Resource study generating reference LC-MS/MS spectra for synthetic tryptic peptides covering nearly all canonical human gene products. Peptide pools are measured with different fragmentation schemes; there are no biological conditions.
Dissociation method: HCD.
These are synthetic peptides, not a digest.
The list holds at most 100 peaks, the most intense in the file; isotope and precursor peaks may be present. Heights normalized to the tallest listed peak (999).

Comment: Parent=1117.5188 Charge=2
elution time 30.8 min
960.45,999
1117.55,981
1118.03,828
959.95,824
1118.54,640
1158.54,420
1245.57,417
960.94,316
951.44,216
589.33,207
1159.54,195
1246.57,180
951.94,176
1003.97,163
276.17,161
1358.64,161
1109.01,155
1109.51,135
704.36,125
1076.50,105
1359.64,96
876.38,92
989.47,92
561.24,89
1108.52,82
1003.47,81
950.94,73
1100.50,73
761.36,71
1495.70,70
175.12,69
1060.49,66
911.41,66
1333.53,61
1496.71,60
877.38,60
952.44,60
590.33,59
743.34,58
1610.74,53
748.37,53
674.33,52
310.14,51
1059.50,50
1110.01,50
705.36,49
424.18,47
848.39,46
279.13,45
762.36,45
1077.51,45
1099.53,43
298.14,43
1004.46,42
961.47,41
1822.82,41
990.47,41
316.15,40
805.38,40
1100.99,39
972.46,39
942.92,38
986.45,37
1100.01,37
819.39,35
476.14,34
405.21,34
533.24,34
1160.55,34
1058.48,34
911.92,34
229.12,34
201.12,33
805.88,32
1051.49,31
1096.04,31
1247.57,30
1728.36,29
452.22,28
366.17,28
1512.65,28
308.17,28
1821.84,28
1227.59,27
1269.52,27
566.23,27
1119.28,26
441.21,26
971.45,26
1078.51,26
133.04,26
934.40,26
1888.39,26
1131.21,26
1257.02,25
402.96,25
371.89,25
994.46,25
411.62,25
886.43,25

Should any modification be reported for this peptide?
No modifications to list.

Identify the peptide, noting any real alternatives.
* DLSPPDNHLSPQNDDALETR [0.99]

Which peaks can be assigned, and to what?
960.45 y17++ iso1, 959.95 y17++, 1158.54 y10, 1245.57 y11, 960.94 y17++ iso2, 951.44 y17-NH3++, 589.33 y5, 1159.54 y10 iso1, 1246.57 y11 iso1, 951.94 y17-NH3++ iso1, 1003.97 y18++ iso1, 276.17 y2, 1358.64 y12, 1109.01 precursor-NH3++, 1109.51 precursor-NH3++ iso1, 704.36 y6, 1076.50 b10, 1359.64 y12 iso1, 876.38 b8, 989.47 b9, 561.24 PPDNH internal, 1108.52 precursor-H2O++, 1003.47 y18++, 950.94 y17-H2O++, 1495.70 y13, 175.12 y1, 911.41 y16++, 877.38 b8 iso1, 952.44 y17-NH3++ iso2, 590.33 y5 iso1, 748.37 y13++, 674.33 PPDNHL internal, 310.14 PPD internal, 1110.01 precursor-NH3++ iso2, 705.36 y6 iso1, 424.18 PPDN internal, 848.39 a8, 1077.51 b10 iso1, 298.14 b3-H2O, 1004.46 y18++ iso2, 961.47 a9, 990.47 b9 iso1, 316.15 b3, 805.38 y14++, 972.46 b9-NH3, 819.39 y7, 405.21 y3, 1160.55 y10 iso2, 1058.48 b10-H2O, 229.12 b2, 201.12 a2, 805.88 y14++ iso1, 1051.49 y19-NH3++, 1247.57 y11 iso2, 1512.65 b14-H2O, 1821.84 y16, 971.45 b9-H2O, 1078.51 b10 iso2, 994.46 y18-H2O++